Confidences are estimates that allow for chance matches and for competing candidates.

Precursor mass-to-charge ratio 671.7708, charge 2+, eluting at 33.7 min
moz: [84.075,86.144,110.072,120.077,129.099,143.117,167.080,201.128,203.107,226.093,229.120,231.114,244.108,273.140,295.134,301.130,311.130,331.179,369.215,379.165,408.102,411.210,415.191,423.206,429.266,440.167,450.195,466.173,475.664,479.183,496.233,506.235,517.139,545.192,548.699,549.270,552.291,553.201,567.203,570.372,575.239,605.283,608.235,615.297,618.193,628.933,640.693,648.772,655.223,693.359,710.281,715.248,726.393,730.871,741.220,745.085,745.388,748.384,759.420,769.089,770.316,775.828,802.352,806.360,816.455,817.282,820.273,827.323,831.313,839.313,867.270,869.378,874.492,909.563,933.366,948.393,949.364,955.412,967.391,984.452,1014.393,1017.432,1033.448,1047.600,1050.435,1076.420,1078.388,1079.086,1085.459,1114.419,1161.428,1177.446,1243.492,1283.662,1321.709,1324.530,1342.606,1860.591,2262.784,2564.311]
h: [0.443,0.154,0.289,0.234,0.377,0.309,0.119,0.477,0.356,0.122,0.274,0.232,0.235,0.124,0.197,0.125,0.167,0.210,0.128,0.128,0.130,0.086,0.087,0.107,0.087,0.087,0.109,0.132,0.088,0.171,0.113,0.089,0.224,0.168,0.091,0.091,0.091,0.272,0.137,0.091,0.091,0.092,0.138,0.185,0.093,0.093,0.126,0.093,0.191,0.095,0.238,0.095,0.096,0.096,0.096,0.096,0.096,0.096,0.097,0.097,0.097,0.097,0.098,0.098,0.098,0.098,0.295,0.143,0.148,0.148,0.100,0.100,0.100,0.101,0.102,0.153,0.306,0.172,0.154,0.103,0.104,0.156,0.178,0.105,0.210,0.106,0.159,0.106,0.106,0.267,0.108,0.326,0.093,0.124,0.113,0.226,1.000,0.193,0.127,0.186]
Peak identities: 295.134 (y2), 710.281 (y5), 839.313 (y6), 967.391 (y7), 1114.419 (y8), 229.120 (b2), 770.316 (b6), 933.366 (b7), 1177.446 (b9), 949.364 (y7-H2O), 548.699 (y8-H2O++), 869.378 (b7-CH4SO), 110.072 (H immonium)
Shortlist:
* VEM[Oxidation]QEHYDEF - secure, 99%
Mods: oxidation on M3; Elemental formula: C58H79N13O22S; Share of listed intensity explained: 16%; Bonds covered: 8 of 9; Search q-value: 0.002; Taxon: Homo sapiens; Order taken from the database: V1-E2

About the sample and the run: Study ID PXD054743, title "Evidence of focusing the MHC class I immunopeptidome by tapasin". The analysed material came from Homo sapiens. Sample details: strain: LCL 721.220; material: B-lymphoblast cell line; genotype: HLA-B*44:02 with tapasin; extract: MHC class I immunoaffinity purified peptides, acid eluted; fraction: 5. Digestion enzyme: none used. Acquisition was done on TripleTOF 5600.